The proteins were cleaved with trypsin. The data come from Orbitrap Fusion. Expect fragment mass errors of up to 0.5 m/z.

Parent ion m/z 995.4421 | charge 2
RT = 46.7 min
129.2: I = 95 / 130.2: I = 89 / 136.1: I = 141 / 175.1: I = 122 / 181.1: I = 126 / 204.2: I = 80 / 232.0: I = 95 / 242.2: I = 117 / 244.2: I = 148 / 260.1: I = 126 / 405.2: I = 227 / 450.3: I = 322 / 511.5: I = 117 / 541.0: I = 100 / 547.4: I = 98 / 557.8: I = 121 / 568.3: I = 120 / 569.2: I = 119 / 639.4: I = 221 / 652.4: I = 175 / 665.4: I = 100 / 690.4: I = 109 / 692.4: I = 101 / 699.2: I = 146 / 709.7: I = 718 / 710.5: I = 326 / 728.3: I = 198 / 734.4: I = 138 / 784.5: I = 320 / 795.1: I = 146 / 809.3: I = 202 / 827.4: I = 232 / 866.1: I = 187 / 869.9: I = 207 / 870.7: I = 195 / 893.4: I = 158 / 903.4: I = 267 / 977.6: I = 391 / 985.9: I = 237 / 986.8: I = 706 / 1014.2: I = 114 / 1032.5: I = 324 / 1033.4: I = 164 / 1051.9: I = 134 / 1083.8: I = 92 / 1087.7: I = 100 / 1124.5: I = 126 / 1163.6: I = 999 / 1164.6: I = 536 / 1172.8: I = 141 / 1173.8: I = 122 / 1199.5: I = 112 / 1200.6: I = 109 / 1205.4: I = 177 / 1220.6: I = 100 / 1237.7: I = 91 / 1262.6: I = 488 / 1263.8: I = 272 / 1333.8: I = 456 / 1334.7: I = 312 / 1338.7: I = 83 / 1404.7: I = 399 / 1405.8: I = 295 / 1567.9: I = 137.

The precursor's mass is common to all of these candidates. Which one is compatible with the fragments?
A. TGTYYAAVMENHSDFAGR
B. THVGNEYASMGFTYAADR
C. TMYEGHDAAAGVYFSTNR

It's A: TGTYYAAVMENHSDFAGR. Compare the matched b and y ions: 18 for A, 1 for B and 2 for C.

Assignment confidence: 99%
Peak annotations: [(175.1, "y1"), (450.3, "y4"), (652.4, "y6"), (903.4, "y8"), (1032.5, "y9"), (1163.6, "y10"), (1262.6, "y11"), (1333.8, "y12"), (1404.7, "y13"), (1567.9, "y14"), (784.5, "y14^2"), (866.1, "y15^2"), (260.1, "b3"), (728.3, "b7"), (827.4, "b8"), (1087.7, "b10"), (1338.7, "b12"), (547.4, "y5-H2O"), (242.2, "b3-H2O"), (405.2, "b4-H2O"), (568.3, "b5-H2O"), (639.4, "b6-H2O"), (986.8, "parent-H2O^2"), (136.1, "Y immonium"), (1033.4, "y9 M+1"), (1164.6, "y10 M+1"), (1263.8, "y11 M+1"), (1334.7, "y12 M+1"), (1405.8, "y13 M+1")]